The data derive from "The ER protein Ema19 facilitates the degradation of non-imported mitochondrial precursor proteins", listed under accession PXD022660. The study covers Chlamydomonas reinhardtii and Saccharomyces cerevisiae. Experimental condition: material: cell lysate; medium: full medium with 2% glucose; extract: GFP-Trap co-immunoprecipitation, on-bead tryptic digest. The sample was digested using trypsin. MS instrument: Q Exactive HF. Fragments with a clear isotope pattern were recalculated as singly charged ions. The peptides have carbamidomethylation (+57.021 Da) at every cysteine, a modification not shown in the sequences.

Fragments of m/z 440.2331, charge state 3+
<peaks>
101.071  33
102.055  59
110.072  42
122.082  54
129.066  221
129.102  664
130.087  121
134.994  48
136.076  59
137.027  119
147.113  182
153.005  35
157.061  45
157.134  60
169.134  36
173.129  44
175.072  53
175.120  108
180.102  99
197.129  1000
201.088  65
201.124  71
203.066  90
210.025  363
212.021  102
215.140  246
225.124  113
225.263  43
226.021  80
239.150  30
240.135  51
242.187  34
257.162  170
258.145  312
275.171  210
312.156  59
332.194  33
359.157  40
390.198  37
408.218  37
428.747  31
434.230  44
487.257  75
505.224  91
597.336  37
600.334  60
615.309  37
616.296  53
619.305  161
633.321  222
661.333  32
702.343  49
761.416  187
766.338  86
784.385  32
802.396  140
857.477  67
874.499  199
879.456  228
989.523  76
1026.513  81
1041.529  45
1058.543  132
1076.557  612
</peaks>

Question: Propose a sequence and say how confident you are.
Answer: EISDIKKDDQK
Assignment confidence: high

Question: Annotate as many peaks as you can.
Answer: {"147.113": "y1", "275.171": "y2", "390.198": "y3", "505.224": "y4", "633.321": "y5", "761.416": "y6", "874.499": "y7", "989.523": "y8", "1076.557": "y9", "129.102": "y1-18", "130.087": "y1-17", "257.162": "y2-18", "258.145": "y2-17", "615.309": "y5-18", "616.296": "y5-17", "857.477": "y7-17", "428.747": "y7-18^2", "1058.543": "y9-18", "225.124": "b2-18", "312.156": "b3-18", "1026.513": "b9-18", "102.055": "a1", "215.140": "a2", "434.230": "p-18^3", "359.157": "internal-KDD", "101.071": "imm(Q)"}

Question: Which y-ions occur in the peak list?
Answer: y1, y2, y3, y4, y5, y6, y7, y8 and y9.